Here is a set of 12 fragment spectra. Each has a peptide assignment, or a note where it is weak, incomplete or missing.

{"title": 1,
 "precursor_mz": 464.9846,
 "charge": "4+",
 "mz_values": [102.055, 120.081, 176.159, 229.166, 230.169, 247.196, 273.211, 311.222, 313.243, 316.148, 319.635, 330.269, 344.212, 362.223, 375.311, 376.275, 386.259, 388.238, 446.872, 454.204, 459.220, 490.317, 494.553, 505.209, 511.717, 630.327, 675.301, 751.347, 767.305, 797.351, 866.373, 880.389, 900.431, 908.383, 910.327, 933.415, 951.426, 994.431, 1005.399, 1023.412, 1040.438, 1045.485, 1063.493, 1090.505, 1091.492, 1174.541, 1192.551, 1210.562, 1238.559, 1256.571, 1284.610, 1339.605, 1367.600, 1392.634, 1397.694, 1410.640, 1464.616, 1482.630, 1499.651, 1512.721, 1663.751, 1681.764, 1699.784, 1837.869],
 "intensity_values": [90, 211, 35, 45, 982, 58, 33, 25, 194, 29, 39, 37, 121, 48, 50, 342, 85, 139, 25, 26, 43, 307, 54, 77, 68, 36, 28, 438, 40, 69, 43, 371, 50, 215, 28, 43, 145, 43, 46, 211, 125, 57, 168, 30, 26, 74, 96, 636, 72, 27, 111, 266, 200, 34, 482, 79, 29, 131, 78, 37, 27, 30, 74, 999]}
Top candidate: no reliable match

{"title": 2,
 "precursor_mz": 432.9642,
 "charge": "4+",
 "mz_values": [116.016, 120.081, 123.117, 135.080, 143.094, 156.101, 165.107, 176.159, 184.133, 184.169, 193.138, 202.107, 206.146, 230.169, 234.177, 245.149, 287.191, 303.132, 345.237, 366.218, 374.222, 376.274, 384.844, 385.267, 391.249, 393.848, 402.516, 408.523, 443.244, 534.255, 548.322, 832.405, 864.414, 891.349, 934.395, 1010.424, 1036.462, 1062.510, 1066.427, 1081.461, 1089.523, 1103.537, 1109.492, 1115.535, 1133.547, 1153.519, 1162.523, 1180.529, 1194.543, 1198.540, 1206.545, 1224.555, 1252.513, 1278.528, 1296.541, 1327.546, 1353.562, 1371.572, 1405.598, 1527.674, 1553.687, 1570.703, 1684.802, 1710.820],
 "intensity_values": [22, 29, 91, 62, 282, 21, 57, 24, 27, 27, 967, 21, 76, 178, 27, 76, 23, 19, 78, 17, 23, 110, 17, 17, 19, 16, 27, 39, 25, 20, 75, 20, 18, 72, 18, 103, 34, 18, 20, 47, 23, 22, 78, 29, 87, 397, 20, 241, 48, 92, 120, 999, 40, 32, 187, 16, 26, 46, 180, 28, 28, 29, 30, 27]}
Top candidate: [TMT6plex]-GSC[Carbamidomethyl]YVTFVDGK[TMT6plex], carrying a calcium ion in place of two protons (+37.947 Da) at an undetermined site, 35%
Matched peaks: 1296.541 -> b9; 230.169 -> whole tag; 376.274 -> y1; 1278.528 -> b9-H2O; 120.081 -> imm F; 1353.562 -> b10; 374.222 -> b2; 287.191 -> b1; 534.255 -> b3; 832.405 -> y5

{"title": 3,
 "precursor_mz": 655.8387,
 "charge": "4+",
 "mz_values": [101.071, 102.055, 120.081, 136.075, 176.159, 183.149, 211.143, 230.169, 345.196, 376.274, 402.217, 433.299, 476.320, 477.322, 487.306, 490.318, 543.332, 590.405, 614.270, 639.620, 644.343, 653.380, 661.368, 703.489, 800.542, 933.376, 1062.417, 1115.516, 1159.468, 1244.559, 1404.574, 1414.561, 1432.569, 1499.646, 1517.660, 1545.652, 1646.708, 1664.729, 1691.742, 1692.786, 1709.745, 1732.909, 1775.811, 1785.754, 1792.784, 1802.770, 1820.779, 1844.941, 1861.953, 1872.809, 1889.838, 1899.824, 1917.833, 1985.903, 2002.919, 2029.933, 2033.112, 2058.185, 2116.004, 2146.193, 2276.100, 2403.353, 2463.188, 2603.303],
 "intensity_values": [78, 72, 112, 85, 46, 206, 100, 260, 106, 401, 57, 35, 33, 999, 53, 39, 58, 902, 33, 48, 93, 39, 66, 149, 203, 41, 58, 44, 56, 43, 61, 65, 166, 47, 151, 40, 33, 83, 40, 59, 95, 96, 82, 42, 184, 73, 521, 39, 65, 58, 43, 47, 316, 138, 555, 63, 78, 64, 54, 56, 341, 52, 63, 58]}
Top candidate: [TMT6plex]-DGIEDESYQQIFQPIITK[TMT6plex] + a potassium ion in place of a proton (+37.956 Da) (site open), 90%
Organism: Nematostella vectensis
Matched peaks: 477.322 -> y2; 590.405 -> y3; 1820.779 -> b13; 376.274 -> y1; 1917.833 -> b14; 230.169 -> whole tag; 183.149 -> PI-CO internal; 800.542 -> y5; 1792.784 -> a13; 1432.569 -> b10; 1517.660 -> a11; 703.489 -> y4; 120.081 -> imm F; 345.196 -> b1; 211.143 -> PI internal; 644.343 -> b4; 136.075 -> imm Y; 101.071 -> imm Q; 1802.770 -> b13-H2O; 102.055 -> imm E; 1861.953 -> y13; 1414.561 -> b10-H2O; 1404.574 -> a10; 402.217 -> b2; 487.306 -> a3; 1899.824 -> b14-H2O; 1889.838 -> a14; 1545.652 -> b11; 1844.941 -> y13-NH3

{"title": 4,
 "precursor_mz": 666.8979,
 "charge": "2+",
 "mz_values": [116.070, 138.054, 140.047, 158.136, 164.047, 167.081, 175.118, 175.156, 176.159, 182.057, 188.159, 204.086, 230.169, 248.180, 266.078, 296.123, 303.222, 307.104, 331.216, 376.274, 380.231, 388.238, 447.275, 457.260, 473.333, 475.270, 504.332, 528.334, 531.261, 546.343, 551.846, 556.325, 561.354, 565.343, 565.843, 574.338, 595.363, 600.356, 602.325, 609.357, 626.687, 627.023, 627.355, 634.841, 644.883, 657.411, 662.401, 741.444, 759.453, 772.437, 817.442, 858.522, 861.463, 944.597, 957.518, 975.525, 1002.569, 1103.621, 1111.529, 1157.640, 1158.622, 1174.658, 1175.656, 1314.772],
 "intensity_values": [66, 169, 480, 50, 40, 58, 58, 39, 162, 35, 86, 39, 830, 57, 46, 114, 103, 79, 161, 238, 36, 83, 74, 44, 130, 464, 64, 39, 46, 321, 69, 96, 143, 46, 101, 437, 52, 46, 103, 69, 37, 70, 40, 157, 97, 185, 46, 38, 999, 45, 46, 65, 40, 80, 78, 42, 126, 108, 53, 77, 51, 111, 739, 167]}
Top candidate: [TMT6plex]-TGSVPTGQK[TMT6plex], 99%
Backbone bonds with an ion: 8 of 8
Organism: Nematostella vectensis
Cleavage: one end was not made by the enzyme
Order not shown by the fragments: none
Matched peaks: 759.453 -> y5; 230.169 -> whole tag; 475.270 -> b3; 574.338 -> b4; 546.343 -> a4; 376.274 -> y1; 331.216 -> b1; 561.354 -> y3; 1002.569 -> y8; 303.222 -> a1; 556.325 -> b4-H2O; 388.238 -> b2; 957.518 -> b8; 447.275 -> a3; 858.522 -> y6; 504.332 -> y2; 662.401 -> y4; 772.437 -> b6; 457.260 -> b3-H2O; 741.444 -> y5-H2O; 380.231 -> y5 2+

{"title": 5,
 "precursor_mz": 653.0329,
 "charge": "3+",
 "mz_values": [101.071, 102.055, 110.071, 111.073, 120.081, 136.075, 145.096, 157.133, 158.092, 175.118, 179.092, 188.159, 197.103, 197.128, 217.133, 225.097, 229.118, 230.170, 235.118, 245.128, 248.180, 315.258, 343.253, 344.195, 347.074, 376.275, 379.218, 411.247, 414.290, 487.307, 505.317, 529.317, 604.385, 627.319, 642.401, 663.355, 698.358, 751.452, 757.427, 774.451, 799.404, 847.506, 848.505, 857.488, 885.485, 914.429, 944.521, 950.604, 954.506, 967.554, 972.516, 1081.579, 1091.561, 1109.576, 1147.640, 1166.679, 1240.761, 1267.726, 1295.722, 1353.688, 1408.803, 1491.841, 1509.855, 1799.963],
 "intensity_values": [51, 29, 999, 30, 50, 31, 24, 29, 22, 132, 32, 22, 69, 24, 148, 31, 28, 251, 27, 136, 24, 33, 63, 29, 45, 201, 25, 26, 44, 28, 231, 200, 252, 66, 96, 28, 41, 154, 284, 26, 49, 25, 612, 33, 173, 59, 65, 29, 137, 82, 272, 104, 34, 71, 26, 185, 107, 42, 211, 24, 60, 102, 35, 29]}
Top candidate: [TMT6plex]-LADLDQSHPFVEK[TMT6plex], 99%
Backbone bonds with an ion: 12 of 12
Organism: Nematostella vectensis
Cleavage: one end was not made by the enzyme
Order not shown by the fragments: none
Matched peaks: 110.071 -> imm H; 848.505 -> y5; 757.427 -> b5; 972.516 -> b7; 604.385 -> y3; 230.170 -> whole tag; 505.317 -> y2; 376.275 -> y1; 529.317 -> b3; 885.485 -> b6; 751.452 -> y4; 217.133 -> PF-CO internal; 954.506 -> b7-H2O; 245.128 -> PF internal; 1081.579 -> a8; 642.401 -> b4; 967.554 -> y6-H2O; 1109.576 -> b8; 197.103 -> SH-CO internal; 944.521 -> a7; 343.253 -> b1; 101.071 -> imm Q; 120.081 -> imm F; 799.404 -> y12-NH3 2+; 414.290 -> b2; 1091.561 -> b8-H2O; 857.488 -> a6; 315.258 -> a1; 225.097 -> SH internal; 344.195 -> PFV internal; 102.055 -> imm E; 487.307 -> y2-H2O; 229.118 -> DL internal; 235.118 -> HP internal; 1353.688 -> b10

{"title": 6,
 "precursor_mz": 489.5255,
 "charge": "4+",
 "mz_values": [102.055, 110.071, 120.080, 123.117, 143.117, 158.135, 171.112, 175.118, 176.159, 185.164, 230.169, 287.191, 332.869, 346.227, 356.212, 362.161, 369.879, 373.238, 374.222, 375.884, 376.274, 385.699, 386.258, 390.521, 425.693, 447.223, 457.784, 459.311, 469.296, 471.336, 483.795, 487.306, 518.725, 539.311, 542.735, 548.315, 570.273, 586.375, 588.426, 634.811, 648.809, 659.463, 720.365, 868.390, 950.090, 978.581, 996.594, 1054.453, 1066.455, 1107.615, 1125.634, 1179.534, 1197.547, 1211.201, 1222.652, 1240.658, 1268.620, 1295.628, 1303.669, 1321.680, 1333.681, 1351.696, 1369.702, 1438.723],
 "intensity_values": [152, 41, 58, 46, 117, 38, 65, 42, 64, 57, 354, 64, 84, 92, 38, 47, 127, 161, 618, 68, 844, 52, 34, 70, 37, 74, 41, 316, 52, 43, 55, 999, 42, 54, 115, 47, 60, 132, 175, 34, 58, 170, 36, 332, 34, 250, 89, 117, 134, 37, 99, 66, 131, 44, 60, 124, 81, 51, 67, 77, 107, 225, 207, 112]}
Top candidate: [TMT6plex]-GSLVEDESLVAVLK[TMT6plex], carrying a calcium ion in place of two protons (+37.947 Da) at an undetermined site, 90%
Organism: Nematostella vectensis
Matched peaks: 487.306 -> b3; 376.274 -> y1; 374.222 -> b2; 230.169 -> whole tag; 868.390 -> b6; 459.311 -> a3; 1351.696 -> y10-H2O; 1369.702 -> y10; 588.426 -> y3; 659.463 -> y4; 102.055 -> imm E; 1066.455 -> b8-H2O; 586.375 -> b4; 1197.547 -> b9; 1240.658 -> y9; 143.117 -> VA-CO internal; 346.227 -> a2; 1179.534 -> b9-H2O; 171.112 -> VA internal; 287.191 -> b1; 1222.652 -> y9-H2O; 469.296 -> b3-H2O; 356.212 -> b2-H2O

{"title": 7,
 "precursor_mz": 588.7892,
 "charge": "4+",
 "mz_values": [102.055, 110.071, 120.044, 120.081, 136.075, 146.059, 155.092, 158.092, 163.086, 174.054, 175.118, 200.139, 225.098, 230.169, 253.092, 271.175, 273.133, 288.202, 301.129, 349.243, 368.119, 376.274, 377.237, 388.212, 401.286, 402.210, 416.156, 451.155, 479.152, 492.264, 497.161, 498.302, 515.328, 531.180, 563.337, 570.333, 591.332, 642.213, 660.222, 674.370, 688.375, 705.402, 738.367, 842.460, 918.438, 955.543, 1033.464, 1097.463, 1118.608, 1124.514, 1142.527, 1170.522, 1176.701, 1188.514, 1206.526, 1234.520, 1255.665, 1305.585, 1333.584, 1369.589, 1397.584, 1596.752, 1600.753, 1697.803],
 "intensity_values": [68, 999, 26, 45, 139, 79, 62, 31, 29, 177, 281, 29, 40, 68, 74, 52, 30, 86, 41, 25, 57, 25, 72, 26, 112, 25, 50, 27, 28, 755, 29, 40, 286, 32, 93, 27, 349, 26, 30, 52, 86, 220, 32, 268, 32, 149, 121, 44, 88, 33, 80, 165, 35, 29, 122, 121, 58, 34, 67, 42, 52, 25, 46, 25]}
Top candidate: [TMT6plex]-FDVM[Oxidation]EDDHYIHW[Trp->Kynurenin]NLIR, 90%
Backbone bonds with an ion: 13 of 15
Organism: Nematostella vectensis
Order not shown by the fragments: E5-D7
Matched peaks: 110.071 -> imm H; 492.264 -> b2; 591.332 -> b3; 515.328 -> y4; 175.118 -> y1; 842.460 -> y6; 705.402 -> y5; 1170.522 -> b8-CH4SO; 955.543 -> y7; 136.075 -> imm Y; 1206.526 -> a8; 1033.464 -> b7-CH4SO; 1234.520 -> b8; 401.286 -> y3; 563.337 -> a3; 1118.608 -> y8; 688.375 -> y5-NH3; 288.202 -> y2; 253.092 -> DH internal; 377.237 -> b1; 102.055 -> imm E; 230.169 -> whole tag; 1333.584 -> b9-CH4SO; 1255.665 -> y9; 368.119 -> DDH internal; 1397.584 -> b9; 674.370 -> b4-CH4SO; 271.175 -> y2-NH3; 416.156 -> DHY internal; 120.081 -> imm F; 1097.463 -> b7; 1369.589 -> a9; 301.129 -> HY internal; 498.302 -> y4-NH3; 225.098 -> DH-CO internal; 738.367 -> b4; 918.438 -> b6-CH4SO; 531.180 -> DDHY internal; 158.092 -> y1-NH3; 273.133 -> HY-CO internal; 497.161 -> EDDH internal; 1697.803 -> y13-CH4SO; 349.243 -> a1; 1596.752 -> y12-H2O

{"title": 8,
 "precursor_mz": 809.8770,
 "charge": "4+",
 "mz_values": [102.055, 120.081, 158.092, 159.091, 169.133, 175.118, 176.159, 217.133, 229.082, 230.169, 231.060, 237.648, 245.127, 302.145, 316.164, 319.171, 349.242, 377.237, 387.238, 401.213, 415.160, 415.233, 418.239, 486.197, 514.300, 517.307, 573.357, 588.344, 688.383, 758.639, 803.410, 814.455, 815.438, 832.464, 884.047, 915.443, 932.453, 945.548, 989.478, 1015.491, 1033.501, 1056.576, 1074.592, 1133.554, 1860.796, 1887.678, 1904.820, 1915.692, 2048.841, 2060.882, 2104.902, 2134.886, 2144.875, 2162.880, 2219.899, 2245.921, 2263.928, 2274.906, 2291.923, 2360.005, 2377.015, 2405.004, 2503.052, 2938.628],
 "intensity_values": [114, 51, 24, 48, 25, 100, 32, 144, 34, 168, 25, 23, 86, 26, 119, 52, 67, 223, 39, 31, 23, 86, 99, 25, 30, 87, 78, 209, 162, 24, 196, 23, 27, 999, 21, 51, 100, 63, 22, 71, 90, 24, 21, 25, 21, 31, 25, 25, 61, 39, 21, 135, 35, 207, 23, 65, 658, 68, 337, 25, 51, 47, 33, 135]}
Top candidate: [TMT6plex]-FPVDDETVAEMNSTMNNEIPFAVVGSR and a potassium ion in place of a proton (+37.956 Da), position not fixed by the fragments, 90%
Organism: Nematostella vectensis
Matched peaks: 832.464 -> y8; 2263.928 -> a18; 2291.923 -> b18; 377.237 -> b1; 588.344 -> y6; 2162.880 -> b17; 803.410 -> b5; 230.169 -> whole tag; 688.383 -> b4; 217.133 -> PF-CO internal; 2134.886 -> a17; 316.164 -> PFA internal; 102.055 -> imm E; 175.118 -> y1; 932.453 -> b6; 418.239 -> y4; 1033.501 -> b7; 517.307 -> y5; 245.127 -> PF internal; 415.233 -> PFAV internal; 573.357 -> b3; 1015.491 -> b7-H2O; 2274.906 -> b18-NH3; 349.242 -> a1; 945.548 -> y9; 2048.841 -> b16; 319.171 -> y3; 120.081 -> imm F; 2377.015 -> a19; 2405.004 -> b19; 2144.875 -> b17-H2O; 401.213 -> y4-NH3; 514.300 -> PFAVV internal; 815.438 -> y8-NH3; 302.145 -> y3-NH3; 231.060 -> DD internal; 1056.576 -> y10-H2O; 158.092 -> y1-NH3; 814.455 -> y8-H2O; 2104.902 -> y19; 1074.592 -> y10

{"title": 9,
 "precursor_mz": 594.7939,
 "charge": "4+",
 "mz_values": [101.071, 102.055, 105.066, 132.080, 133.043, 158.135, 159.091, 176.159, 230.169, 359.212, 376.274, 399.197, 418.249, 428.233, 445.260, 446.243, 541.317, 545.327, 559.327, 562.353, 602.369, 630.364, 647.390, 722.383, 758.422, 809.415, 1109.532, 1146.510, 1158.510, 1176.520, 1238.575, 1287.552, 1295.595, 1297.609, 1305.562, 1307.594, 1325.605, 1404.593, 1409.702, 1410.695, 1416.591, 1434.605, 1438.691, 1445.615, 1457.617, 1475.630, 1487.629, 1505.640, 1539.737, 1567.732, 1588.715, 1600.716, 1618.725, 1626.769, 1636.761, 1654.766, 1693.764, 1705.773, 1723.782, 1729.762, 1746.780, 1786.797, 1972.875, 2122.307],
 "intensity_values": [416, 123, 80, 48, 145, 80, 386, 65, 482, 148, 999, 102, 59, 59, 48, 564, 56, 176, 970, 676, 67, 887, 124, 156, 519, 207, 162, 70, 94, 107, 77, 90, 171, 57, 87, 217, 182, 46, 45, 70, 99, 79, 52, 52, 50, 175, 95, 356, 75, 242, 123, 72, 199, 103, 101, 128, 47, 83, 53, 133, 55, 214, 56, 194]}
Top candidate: [TMT6plex]-ESLAQLAEESLESC[Carbamidomethyl]WK[TMT6plex] with a potassium ion in place of a proton (+37.956 Da) (unlocalised), 90%
Organism: Nematostella vectensis
Matched peaks: 376.274 -> y1; 559.327 -> b3; 630.364 -> b4; 562.353 -> y2; 446.243 -> b2; 758.422 -> b5; 230.169 -> whole tag; 101.071 -> imm Q; 159.091 -> imm W; 1505.640 -> y10; 1567.732 -> b12; 1307.594 -> b10-H2O; 809.415 -> y4; 1618.725 -> y11; 1325.605 -> b10; 545.327 -> y2-NH3; 1109.532 -> b8; 722.383 -> y3; 359.212 -> b1; 133.043 -> imm C(cam); 1729.762 -> y12-NH3; 1654.766 -> b13; 102.055 -> imm E; 1626.769 -> a13; 1636.761 -> b13-H2O; 1416.591 -> y9-H2O; 1487.629 -> y10-H2O; 1434.605 -> y9; 1238.575 -> b9; 1539.737 -> a12; 1600.716 -> y11-H2O; 1410.695 -> a11; 602.369 -> a4; 418.249 -> a2; 428.233 -> b2-H2O; 1297.609 -> a10; 541.317 -> b3-H2O; 1746.780 -> y12; 1438.691 -> b11

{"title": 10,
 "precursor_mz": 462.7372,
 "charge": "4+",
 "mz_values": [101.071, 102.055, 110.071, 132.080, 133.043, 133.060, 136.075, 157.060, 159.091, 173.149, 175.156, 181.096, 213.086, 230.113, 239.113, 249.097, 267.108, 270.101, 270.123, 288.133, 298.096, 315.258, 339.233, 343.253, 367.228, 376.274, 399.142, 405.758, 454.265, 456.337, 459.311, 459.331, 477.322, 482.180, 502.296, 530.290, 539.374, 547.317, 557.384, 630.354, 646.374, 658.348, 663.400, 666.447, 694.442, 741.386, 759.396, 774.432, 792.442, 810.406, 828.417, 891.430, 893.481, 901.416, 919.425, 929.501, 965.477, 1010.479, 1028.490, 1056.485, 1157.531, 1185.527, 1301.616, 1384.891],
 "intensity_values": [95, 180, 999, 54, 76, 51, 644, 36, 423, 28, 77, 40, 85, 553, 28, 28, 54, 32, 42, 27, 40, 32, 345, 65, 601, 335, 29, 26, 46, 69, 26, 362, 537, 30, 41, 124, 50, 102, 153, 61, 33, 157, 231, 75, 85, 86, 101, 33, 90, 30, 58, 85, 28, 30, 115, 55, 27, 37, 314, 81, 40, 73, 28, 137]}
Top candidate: [TMT6plex]-HYQTC[Carbamidomethyl]HEWTK[TMT6plex], 99%
Backbone bonds with an ion: 9 of 9
Organism: Nematostella vectensis
Cleavage: one end was not made by the enzyme
Order not shown by the fragments: none
Matched peaks: 110.071 -> imm H; 136.075 -> imm Y; 367.228 -> b1; 230.113 -> QT internal; 477.322 -> y2; 159.091 -> imm W; 339.233 -> a1; 376.274 -> y1; 1028.490 -> a6; 663.400 -> y3; 102.055 -> imm E; 658.348 -> b3; 530.290 -> b2; 919.425 -> b5; 759.396 -> b4; 101.071 -> imm Q; 792.442 -> y4; 741.386 -> b4-H2O; 891.430 -> a5; 1056.485 -> b6; 133.043 -> imm C(cam); 1185.527 -> b7; 630.354 -> a3; 929.501 -> y5; 267.108 -> HE internal; 270.123 -> WT-H2O internal; 502.296 -> a2; 298.096 -> C[Carbamidomethyl]H internal; 1157.531 -> a7; 774.432 -> y4-H2O; 646.374 -> y3-NH3; 270.101 -> C[Carbamidomethyl]H-CO internal; 901.416 -> b5-H2O; 399.142 -> TC[Carbamidomethyl]H internal; 239.113 -> HE-CO internal; 1301.616 -> y8-NH3; 249.097 -> HE-H2O internal; 288.133 -> WT internal; 459.311 -> y2-H2O

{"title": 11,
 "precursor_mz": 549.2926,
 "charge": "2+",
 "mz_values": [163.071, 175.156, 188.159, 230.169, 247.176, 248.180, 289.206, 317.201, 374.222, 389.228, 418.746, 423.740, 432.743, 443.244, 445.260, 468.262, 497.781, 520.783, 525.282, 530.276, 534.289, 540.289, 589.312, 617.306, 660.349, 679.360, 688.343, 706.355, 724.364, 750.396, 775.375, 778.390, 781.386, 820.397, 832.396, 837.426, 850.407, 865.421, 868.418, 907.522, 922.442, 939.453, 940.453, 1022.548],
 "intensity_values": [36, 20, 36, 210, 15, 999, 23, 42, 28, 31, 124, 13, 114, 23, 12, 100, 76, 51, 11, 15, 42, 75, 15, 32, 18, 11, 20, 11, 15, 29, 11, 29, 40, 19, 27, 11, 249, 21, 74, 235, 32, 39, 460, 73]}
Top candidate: [TMT6plex]-SGSSSASGAR selected as M+2, 40%
Matched peaks: 850.407 -> b8; 230.169 -> whole tag; 317.201 -> b1; 617.306 -> b5-H2O; 374.222 -> b2; 832.396 -> b8-H2O; 443.244 -> b3-H2O; 289.206 -> a1; 688.343 -> b6-H2O; 530.276 -> b4-H2O; 775.375 -> b7-H2O; 706.355 -> b6

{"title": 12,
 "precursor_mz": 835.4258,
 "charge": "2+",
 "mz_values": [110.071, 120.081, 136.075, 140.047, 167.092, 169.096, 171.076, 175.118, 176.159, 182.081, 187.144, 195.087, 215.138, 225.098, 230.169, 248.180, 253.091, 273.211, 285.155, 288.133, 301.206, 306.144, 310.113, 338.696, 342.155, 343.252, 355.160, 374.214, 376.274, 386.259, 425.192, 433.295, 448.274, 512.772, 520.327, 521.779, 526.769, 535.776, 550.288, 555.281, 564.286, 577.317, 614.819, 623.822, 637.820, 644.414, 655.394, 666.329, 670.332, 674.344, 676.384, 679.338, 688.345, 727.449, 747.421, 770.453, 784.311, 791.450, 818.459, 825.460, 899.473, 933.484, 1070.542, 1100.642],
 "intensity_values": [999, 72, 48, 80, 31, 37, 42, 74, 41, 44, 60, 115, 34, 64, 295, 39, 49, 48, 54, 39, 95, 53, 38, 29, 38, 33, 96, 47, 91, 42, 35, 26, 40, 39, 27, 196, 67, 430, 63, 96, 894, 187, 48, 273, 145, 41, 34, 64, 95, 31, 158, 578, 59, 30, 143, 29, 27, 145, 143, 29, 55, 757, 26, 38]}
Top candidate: [TMT6plex]-AFEVAADHGFTIY, 99%
Backbone bonds with an ion: 12 of 12
Organism: Nematostella vectensis
Cleavage: one end was not made by the enzyme
Order not shown by the fragments: none
Matched peaks: 110.071 -> imm H; 564.286 -> b9 2+; 933.484 -> b7; 679.338 -> b11-H2O 2+; 535.776 -> b8 2+; 230.169 -> whole tag; 577.317 -> b3; 676.384 -> b4; 637.820 -> b10 2+; 818.459 -> b6; 747.421 -> b5; 195.087 -> HG internal; 555.281 -> b9-H2O 2+; 301.206 -> b1; 120.081 -> imm F; 526.769 -> b8-H2O 2+; 225.098 -> DH-CO internal; 187.144 -> TI-CO internal; 688.345 -> b11 2+; 306.144 -> GFT internal; 253.091 -> DH internal; 136.075 -> imm Y; 273.211 -> a1; 182.081 -> y1; 448.274 -> b2; 288.133 -> GFT-H2O internal; 342.155 -> HGF internal; 310.113 -> DHG internal; 215.138 -> TI internal; 167.092 -> HG-CO internal; 1070.542 -> b8

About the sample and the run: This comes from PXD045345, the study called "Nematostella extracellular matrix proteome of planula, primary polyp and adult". Sample: Nematostella vectensis. Digested with trypsin. MS instrument: Q Exactive.